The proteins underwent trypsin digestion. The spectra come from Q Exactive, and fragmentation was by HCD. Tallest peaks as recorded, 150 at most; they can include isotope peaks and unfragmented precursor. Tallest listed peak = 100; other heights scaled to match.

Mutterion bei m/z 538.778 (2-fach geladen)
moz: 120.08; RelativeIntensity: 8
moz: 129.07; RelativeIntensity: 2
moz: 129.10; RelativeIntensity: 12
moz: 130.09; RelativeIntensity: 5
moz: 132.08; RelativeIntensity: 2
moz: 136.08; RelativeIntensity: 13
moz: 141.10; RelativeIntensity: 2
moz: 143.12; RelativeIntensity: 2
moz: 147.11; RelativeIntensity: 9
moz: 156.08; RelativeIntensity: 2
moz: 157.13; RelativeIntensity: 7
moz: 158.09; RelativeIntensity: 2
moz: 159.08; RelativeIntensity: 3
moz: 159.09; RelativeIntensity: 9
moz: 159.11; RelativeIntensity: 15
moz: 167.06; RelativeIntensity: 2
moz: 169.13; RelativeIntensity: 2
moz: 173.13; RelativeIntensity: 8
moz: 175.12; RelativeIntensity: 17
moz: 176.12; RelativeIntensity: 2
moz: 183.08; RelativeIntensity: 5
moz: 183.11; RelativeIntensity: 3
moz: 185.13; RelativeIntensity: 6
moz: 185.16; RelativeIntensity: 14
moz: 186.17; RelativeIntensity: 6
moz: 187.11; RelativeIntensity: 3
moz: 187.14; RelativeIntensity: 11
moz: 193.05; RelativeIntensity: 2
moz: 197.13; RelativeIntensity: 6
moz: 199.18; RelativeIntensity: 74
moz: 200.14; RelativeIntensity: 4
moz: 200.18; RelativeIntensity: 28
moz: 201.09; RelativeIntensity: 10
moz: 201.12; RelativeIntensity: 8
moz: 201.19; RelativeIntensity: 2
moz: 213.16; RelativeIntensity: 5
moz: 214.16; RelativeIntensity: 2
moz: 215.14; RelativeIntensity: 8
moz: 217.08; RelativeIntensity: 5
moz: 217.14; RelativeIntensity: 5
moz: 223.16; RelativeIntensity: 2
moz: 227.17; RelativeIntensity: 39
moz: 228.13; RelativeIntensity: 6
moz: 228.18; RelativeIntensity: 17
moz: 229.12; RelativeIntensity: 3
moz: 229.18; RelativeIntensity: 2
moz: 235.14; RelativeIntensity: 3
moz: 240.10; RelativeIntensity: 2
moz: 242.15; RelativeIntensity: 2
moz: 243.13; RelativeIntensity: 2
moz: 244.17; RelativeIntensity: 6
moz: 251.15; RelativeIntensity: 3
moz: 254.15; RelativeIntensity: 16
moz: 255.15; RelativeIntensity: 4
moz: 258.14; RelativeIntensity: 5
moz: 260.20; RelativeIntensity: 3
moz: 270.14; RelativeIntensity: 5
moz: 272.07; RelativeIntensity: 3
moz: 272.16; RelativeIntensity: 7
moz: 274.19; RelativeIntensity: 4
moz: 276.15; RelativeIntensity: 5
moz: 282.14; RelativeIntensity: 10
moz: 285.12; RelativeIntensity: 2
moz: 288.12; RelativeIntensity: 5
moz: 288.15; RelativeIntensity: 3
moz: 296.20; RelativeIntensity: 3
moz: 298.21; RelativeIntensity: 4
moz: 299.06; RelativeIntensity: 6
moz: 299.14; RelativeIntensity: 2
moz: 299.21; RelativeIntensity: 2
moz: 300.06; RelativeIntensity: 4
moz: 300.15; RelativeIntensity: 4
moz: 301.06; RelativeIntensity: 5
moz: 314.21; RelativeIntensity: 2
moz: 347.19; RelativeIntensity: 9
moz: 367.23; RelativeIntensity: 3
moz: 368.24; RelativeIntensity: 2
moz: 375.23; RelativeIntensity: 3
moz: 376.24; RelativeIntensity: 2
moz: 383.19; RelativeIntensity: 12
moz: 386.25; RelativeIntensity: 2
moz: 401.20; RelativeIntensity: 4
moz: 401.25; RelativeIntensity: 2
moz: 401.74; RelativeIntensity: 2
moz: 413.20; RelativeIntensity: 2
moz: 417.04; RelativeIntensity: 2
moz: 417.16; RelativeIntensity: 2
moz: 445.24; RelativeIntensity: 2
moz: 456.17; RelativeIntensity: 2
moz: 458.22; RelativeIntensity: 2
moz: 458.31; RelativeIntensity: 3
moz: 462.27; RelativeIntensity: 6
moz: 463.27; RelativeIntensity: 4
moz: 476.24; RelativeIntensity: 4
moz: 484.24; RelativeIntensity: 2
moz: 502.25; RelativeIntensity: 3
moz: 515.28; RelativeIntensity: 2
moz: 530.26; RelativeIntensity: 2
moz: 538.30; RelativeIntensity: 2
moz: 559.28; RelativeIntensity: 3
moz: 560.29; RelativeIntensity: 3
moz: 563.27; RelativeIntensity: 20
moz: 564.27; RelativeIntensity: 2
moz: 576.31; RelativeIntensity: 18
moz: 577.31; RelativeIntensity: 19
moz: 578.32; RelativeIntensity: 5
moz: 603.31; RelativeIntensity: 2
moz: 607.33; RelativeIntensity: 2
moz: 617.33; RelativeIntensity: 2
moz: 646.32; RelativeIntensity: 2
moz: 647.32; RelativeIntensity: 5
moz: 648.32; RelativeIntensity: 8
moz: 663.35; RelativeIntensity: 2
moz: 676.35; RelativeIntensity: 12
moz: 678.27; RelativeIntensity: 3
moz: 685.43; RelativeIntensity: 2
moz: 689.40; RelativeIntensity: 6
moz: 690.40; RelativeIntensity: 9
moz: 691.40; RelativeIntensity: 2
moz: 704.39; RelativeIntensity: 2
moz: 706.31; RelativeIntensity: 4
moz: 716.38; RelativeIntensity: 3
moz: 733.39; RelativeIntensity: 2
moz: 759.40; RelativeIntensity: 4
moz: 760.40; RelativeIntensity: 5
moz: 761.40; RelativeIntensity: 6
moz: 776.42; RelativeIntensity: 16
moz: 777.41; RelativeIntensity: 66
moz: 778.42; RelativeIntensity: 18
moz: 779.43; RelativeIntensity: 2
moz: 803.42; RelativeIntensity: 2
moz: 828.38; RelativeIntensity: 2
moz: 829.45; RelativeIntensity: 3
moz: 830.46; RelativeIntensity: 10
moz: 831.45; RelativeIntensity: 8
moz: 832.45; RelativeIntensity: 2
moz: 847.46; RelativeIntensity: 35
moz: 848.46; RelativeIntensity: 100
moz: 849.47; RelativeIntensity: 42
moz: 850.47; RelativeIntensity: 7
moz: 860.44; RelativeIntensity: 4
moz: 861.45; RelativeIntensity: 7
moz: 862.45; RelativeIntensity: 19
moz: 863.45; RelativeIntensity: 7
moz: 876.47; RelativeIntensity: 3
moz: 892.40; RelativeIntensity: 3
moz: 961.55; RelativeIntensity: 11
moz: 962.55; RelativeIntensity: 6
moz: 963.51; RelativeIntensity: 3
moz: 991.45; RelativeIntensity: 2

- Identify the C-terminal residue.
  Residue: lysine (K).

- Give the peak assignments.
  147.11 (y1), 276.15 (y2), 347.19 (y3), 476.24 (y4), 563.27 (y5), 676.35 (y6), 876.47 (y8), 201.09 (b2), 300.15 (b3), 401.20 (b4), 129.10 (y1-H2O), 130.09 (y1-NH3), 258.14 (y2-H2O), 458.22 (y4-H2O), 183.08 (b2-H2O), 282.14 (b3-H2O), 383.19 (b4-H2O), 272.16 (a3), 270.14 (internal SVT-H2O), 288.12 (internal SEA), 288.15 (internal SVT), 296.20 (internal VTL-H2O), 314.21 (internal VTL), 417.16 (internal SEAE), 564.27 (y5 isotope)

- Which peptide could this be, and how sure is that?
  (+42.01)-ASVTLSEAEK
Match confidence: 99%

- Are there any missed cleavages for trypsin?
  None were missed.

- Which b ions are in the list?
  b2, b3 and b4.